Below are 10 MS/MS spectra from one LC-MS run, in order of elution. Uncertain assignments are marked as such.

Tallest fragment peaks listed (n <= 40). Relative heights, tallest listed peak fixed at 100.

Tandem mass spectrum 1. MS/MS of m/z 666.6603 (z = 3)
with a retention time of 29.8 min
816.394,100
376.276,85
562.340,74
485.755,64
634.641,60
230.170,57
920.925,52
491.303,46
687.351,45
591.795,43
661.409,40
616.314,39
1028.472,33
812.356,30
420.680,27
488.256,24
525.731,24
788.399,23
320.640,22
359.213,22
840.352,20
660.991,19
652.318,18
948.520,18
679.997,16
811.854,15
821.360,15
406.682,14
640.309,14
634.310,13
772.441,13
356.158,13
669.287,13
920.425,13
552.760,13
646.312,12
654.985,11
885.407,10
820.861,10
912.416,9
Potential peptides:
1) [+229.1629]-EEQAEPDGTEVADK[+229.1629] with a sodium ion in place of a proton (+21.982 Da); the site is not settled (0.90)
Peak assignments: {"816.394": "b5", "376.276": "y1", "562.340": "y3", "230.170": "whole tag", "491.303": "y2", "687.351": "b4", "591.795": "y9^2", "661.409": "y4", "616.314": "b3", "488.256": "b2", "788.399": "a5", "359.213": "b1", "660.991": "prec-17^3", "948.520": "y7", "772.441": "y5-18"}

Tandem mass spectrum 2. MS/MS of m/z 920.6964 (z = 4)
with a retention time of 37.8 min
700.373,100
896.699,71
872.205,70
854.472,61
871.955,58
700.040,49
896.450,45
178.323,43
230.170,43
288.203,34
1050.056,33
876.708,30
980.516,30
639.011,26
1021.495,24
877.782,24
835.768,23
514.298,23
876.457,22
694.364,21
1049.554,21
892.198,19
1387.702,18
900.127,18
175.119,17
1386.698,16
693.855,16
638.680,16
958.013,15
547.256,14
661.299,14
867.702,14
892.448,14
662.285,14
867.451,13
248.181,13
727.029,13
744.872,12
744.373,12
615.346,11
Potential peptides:
1) [+229.1629]-N[+0.9840]SDNAPEK[+229.1629]GNK[+229.1629]S[+79.9663]PSPPPDGS[+79.9663]PAATPEIR with an M+1 precursor (0.85)
Peak assignments: {"854.472": "y8", "230.170": "whole tag", "288.203": "y2", "980.516": "y10-98", "514.298": "y4", "1387.702": "y14-98 iso1", "175.119": "y1", "1386.698": "y14-98", "693.855": "y14-98^2", "547.256": "b3", "661.299": "b4", "615.346": "y5"}

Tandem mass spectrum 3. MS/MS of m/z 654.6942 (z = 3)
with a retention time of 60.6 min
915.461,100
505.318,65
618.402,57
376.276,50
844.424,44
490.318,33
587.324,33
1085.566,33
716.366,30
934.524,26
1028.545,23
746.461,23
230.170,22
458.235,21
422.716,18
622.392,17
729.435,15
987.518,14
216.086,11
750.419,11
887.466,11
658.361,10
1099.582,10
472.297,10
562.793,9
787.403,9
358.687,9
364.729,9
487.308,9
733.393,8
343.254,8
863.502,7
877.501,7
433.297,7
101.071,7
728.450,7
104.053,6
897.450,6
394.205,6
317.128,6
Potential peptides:
1) [+229.1629]-IEDEQALGMQLQ[+0.9840]K[+229.1629] (0.99)
Peak assignments: {"915.461": "b6", "505.318": "y2", "618.402": "y3", "376.276": "y1", "844.424": "b5", "587.324": "b3", "1085.566": "b8", "716.366": "b4", "934.524": "y6", "1028.545": "b7", "746.461": "y4", "230.170": "whole tag", "729.435": "y4-17", "887.466": "a6", "472.297": "b2", "487.308": "y2-18", "343.254": "b1", "877.501": "y5", "101.071": "Imm-Q", "728.450": "y4-18", "104.053": "Imm-M", "897.450": "b6-18", "317.128": "internal GMQ"}

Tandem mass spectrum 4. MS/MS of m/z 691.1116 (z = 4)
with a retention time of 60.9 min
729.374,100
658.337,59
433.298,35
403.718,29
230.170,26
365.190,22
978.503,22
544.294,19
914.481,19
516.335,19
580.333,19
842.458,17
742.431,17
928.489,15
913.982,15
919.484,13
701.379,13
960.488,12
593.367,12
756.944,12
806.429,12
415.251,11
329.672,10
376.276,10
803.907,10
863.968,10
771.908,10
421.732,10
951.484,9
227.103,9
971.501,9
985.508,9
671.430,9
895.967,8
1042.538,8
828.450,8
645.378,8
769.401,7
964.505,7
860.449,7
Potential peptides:
1) [+229.1629]-NAENAIEALK[+229.1629]EYEPEM[+15.9949]GK[+229.1629] with a sodium ion in place of a proton (+21.982 Da); the site is not settled (0.90)
Peak assignments: {"729.374": "b5", "658.337": "b4", "433.298": "y2", "403.718": "y5^2", "230.170": "whole tag", "978.503": "b13^2", "544.294": "b3", "914.481": "b12^2 iso1", "516.335": "y3-64", "580.333": "y3", "842.458": "b6", "742.431": "y5-64", "913.982": "b12^2", "701.379": "a5", "960.488": "y12^2", "756.944": "b10^2", "806.429": "y5", "415.251": "b2", "376.276": "y1", "803.907": "y9^2", "951.484": "y12-18^2", "227.103": "internal EP", "971.501": "b7", "671.430": "internal EALK[+229.1629]", "895.967": "y11^2", "1042.538": "b8", "828.450": "y10-64^2", "645.378": "y4-64", "860.449": "y10^2"}

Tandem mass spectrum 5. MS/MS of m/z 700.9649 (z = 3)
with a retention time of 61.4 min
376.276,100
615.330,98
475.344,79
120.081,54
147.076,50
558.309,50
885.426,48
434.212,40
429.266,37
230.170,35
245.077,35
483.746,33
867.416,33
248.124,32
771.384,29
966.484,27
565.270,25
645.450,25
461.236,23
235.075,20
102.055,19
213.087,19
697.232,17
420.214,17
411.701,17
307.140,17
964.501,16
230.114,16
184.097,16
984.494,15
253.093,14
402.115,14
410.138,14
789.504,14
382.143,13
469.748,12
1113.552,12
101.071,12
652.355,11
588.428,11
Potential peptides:
1) [+229.1629]-AGAEGSS[+79.9663]NVFSM[+15.9949]FDQTQ (0.50)
2) [+229.1629]-AGAEGS[+79.9663]SNVFSM[+15.9949]FDQTQ (0.45)
Too few site-determining ions to place the modification firmly.
Peak assignments for the first candidate: {"615.330": "b5", "120.081": "Imm-F", "147.076": "y1", "558.309": "b4", "885.426": "b8-98", "429.266": "b3", "230.170": "whole tag", "248.124": "y2", "771.384": "b7-98", "102.055": "Imm-E", "230.114": "y2-18", "984.494": "b9-98", "410.138": "internal M[+15.9949]FD", "382.143": "internal FSM[+15.9949]", "101.071": "Imm-Q"}

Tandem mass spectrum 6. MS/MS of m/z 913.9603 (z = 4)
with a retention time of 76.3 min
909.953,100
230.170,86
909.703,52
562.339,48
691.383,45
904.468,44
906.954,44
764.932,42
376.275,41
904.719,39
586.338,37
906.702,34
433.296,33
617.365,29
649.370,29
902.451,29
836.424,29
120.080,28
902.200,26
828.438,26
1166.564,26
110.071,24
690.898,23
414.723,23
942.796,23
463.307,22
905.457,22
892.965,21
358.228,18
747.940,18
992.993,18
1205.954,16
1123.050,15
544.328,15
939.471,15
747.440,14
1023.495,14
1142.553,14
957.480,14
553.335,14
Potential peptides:
1) [+229.1629]-QIDQEK[+229.1629]SELQASLEEAEASLEHEEGK[+229.1629] with a potassium ion in place of a proton (+37.956 Da); the site is not settled (0.40)
Peak assignments: {"909.953": "prec-17^4 iso1", "230.170": "whole tag", "909.703": "prec-17^4", "562.339": "y3", "691.383": "y4", "376.275": "y1", "586.338": "b3", "433.296": "y2", "828.438": "y5", "110.071": "Imm-H", "414.723": "y5^2", "358.228": "b1", "544.328": "y3-18", "939.471": "y6-18", "957.480": "y6"}

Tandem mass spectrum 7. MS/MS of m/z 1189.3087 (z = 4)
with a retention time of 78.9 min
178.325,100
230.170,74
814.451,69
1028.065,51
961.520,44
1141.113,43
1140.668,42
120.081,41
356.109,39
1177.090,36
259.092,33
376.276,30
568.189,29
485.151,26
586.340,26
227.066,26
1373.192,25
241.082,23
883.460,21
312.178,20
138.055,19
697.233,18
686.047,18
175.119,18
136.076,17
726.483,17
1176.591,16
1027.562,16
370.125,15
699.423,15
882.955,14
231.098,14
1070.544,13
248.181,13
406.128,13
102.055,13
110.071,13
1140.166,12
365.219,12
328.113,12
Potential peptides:
1) [+229.1629]-LNEIDFYEAFMEEPMTIPDK[+229.1629]PNSEEEIVS[+79.9663]FVEEHR with an M+2 precursor (0.45)
2) [+229.1629]-LNEIDFYEAFMEEPMTIPDK[+229.1629]PNS[+79.9663]EEEIVSFVEEHR with an M+2 precursor (0.10)
Too few site-determining ions to place the modification firmly.
Peak assignments for the first candidate: {"230.170": "whole tag", "814.451": "b5", "961.520": "b6", "120.081": "Imm-F", "1177.090": "y18-98^2 iso1", "586.340": "b3", "312.178": "y2", "175.119": "y1", "136.076": "Imm-Y", "1176.591": "y18-98^2", "699.423": "b4", "1070.544": "y16-98^2", "102.055": "Imm-E", "110.071": "Imm-H"}

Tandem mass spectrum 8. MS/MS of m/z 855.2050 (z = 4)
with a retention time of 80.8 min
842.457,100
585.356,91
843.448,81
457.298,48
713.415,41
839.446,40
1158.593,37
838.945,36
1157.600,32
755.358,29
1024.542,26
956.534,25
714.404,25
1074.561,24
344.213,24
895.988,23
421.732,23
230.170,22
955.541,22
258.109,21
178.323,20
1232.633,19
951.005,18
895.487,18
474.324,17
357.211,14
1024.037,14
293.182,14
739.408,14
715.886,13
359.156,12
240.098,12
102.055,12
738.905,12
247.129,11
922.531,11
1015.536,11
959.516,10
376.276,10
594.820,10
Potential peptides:
1) [+229.1629]-NLQQEISDLTEQIAEGGK[+100.0160]HIHELEK[+229.1629] (0.85)
Peak assignments: {"842.457": "b5", "585.356": "b3", "457.298": "b2", "713.415": "b4", "839.446": "y12^2 iso1", "838.945": "y12^2", "1157.600": "b8", "1024.542": "y15^2 iso1", "1074.561": "y16^2", "344.213": "b1", "895.988": "y13^2 iso1", "230.170": "whole tag", "955.541": "b6", "258.109": "internal QE", "951.005": "y14-17^2", "895.487": "y13^2", "1024.037": "y15^2", "739.408": "y10^2 iso1", "359.156": "internal TEQ", "240.098": "internal QE-18", "102.055": "Imm-E", "738.905": "y10^2", "959.516": "y14^2", "376.276": "y1"}

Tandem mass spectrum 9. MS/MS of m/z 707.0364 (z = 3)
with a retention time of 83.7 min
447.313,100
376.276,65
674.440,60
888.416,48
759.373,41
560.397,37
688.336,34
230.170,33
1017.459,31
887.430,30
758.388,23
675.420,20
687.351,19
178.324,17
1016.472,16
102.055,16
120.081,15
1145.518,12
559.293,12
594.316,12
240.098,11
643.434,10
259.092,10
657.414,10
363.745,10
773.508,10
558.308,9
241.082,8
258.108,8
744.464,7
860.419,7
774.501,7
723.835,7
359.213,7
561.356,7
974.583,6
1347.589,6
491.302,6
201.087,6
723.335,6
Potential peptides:
1) [+229.1629]-Q[+0.9840]AEEAEEQSNVNLAK[+229.1629] (0.95)
Peak assignments: {"447.313": "y2", "376.276": "y1", "674.440": "y4", "888.416": "b6", "759.373": "b5", "560.397": "y3", "688.336": "b4", "230.170": "whole tag", "1017.459": "b7", "102.055": "Imm-E", "1145.518": "b8", "559.293": "b3", "240.098": "internal EQ-18", "259.092": "internal EE", "657.414": "y4-17", "773.508": "y5", "241.082": "internal EE-18", "258.108": "internal EQ", "860.419": "a6", "359.213": "b1", "974.583": "y7", "201.087": "internal AE"}

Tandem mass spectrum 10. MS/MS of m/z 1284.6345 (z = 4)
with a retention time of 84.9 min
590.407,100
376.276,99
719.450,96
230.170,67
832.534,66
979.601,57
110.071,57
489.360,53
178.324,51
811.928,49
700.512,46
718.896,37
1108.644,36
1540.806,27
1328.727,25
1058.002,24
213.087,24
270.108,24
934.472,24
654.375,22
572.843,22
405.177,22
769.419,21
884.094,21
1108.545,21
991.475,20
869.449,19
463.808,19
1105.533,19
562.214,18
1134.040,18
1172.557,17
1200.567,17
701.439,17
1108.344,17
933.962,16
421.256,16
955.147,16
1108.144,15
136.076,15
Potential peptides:
1) [+229.1629]-LK[+229.1629]PESMYETW[+31.9898]EDDLDGIHIVAFAEEADPDGYEFLETLK[+229.1629] (0.35)
Peak assignments: {"590.407": "y3", "376.276": "y1", "719.450": "y4", "230.170": "whole tag", "832.534": "y5", "979.601": "y6", "110.071": "Imm-H", "489.360": "y2", "700.512": "b2", "718.896": "b8^2", "1108.644": "y7", "1540.806": "y11", "1328.727": "y9", "1058.002": "b13^2", "213.087": "internal DP", "270.108": "internal PDG", "934.472": "b11-18^2 iso1", "654.375": "b7^2", "572.843": "b6^2", "769.419": "b9^2", "884.094": "b18^3", "991.475": "b12-18^2", "869.449": "b10-18^2", "463.808": "b4^2", "1105.533": "b14-18^2", "562.214": "internal PDGYE", "1200.567": "b16^2", "701.439": "y4-18", "933.962": "b11-18^2", "421.256": "internal GIHI", "136.076": "Imm-Y"}

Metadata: Organism(s): Mus musculus. Conditions of this sample: strain: C57BL/6J; material: quadriceps muscle; extract: TiO2 phosphopeptide enrichment (acetyl-lysine flow-through); sex: male; mixed groups: young, aged, aged + Corylin, pooled reference. The digest was prepared with trypsin. Recorded on Orbitrap Fusion Lumos.